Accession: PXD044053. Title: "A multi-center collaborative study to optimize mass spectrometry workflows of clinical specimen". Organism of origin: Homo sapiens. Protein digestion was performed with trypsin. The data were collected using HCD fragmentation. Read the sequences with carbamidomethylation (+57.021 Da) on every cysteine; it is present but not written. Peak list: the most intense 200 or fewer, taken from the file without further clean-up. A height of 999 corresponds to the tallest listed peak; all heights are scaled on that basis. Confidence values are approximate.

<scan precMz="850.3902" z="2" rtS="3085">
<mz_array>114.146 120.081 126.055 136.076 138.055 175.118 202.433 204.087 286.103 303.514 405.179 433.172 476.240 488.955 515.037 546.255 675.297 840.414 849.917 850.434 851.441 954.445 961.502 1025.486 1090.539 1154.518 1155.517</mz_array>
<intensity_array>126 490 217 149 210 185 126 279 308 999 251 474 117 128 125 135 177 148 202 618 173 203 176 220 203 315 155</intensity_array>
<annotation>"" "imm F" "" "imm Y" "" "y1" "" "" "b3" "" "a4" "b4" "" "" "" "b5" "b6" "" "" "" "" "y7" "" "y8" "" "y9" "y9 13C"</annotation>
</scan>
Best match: [+42.0106]-AGDFLEANYM[+15.9949]NLQR
P(correct): 90%
Competing matches: none
Mods: acetylation on the N-terminus and oxidation on M10; Precursor error: -0.8 ppm; Matched intensity: 44%; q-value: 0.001; Organism: Homo sapiens; Measured neutral mass: 1698.766 Da